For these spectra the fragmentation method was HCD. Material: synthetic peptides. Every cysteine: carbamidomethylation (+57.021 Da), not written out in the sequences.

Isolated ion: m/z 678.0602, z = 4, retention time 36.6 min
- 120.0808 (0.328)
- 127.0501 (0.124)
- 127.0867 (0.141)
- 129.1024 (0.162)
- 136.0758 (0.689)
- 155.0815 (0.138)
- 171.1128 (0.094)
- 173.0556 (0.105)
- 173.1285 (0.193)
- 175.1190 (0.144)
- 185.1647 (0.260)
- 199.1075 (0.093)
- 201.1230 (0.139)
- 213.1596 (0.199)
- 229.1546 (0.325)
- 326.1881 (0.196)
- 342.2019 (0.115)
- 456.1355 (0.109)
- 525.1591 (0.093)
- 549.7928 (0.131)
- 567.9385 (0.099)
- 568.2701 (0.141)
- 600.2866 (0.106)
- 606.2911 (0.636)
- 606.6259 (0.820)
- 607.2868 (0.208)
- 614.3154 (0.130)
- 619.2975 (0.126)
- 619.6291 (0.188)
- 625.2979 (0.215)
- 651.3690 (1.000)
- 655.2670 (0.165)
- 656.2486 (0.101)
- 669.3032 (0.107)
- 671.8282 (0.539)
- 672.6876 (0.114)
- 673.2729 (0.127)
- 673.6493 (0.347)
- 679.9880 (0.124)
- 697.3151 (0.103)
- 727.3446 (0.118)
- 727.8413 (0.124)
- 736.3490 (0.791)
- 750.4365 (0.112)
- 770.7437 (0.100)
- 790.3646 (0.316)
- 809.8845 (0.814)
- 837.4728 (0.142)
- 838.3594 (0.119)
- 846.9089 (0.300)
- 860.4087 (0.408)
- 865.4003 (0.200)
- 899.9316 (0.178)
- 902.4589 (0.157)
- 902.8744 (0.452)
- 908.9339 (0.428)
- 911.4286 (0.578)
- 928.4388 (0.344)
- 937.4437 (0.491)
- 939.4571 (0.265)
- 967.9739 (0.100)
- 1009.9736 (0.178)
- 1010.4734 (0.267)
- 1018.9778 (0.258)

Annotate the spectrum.
y1 175.1190, y5 651.3690, y5^2 326.1881, y6 750.4365, y7 837.4728, y9^2 549.7928, y10^2 614.3154, y11^2 671.8282, y12^2 736.3490, y13^2 809.8845, y14^2 860.4087, y15^2 908.9339, y15^3 606.2911, y16^2 937.4437, y16^3 625.2979, y17^2 1018.9778, b2 173.0556, b7 673.2729, y12-18^2 727.3446, y12-17^2 727.8413, y15-18^2 899.9316, y16-18^2 928.4388, y17-18^2 1009.9736, b5-17 456.1355, b7-18 655.2670, b7-17 656.2486, int(GP-28) 127.0867, int(GP) 155.0815, int(PT-28) 171.1128, int(SI-28) 173.1285, int(PT) 199.1075, int(SI) 201.1230, imm(F) 120.0808, imm(Y) 136.0758, y15^3 iso1 606.6259, y17-18^2 iso1 1010.4734

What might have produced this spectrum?
GDNGESIYGPTFEDENFSVPHNKR (near certain, 99%)

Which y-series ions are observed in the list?
y1, y5, y6, y7, y9, y10, y11, y12, y13, y14, y15, y16 and y17.